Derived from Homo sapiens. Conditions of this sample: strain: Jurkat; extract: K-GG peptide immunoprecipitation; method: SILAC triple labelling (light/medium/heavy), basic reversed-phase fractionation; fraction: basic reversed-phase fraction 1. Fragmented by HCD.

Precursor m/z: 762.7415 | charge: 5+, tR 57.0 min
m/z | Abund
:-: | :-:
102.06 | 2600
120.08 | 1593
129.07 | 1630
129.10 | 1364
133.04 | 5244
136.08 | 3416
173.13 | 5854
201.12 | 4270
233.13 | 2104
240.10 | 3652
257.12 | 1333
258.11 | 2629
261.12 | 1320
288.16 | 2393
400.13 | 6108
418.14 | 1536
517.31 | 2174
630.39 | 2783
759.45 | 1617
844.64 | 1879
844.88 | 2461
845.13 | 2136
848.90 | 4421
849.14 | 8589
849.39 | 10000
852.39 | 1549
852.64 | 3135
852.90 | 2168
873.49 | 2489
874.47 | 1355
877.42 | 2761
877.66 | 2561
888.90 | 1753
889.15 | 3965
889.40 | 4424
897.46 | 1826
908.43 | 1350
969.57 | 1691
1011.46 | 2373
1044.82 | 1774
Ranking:
* EQC[+57.0215]PYTSEDEC[+57.0215]IKDFDEKEYQELN[+0.9840]ELQKKL	0.25
* EQC[+57.0215]PYTSEDEC[+57.0215]IKDFDEKEYQELNELQ[+0.9840]KKL	0.20
* EQC[+57.0215]PYTSEDEC[+57.0215]IKDFDEKEYQELNELQKKL as its M+1 isotope	0.05
* EQC[+57.0215]PYTSEDEC[+57.0215]IKDFDEKEYQ[+0.9840]ELNELQKKL	0.05
* something unlisted	0.45
Neutral mass: 3808.671 Da
Assignments under the best match: 102.06 a1; 120.08 immonium F; 133.04 immonium C(cam); 136.08 immonium Y; 240.10 b2-H2O; 258.11 b2; 400.13 b3-H2O; 418.14 b3; 873.49 y7; 969.57 y8-NH3; 1044.82 y25+++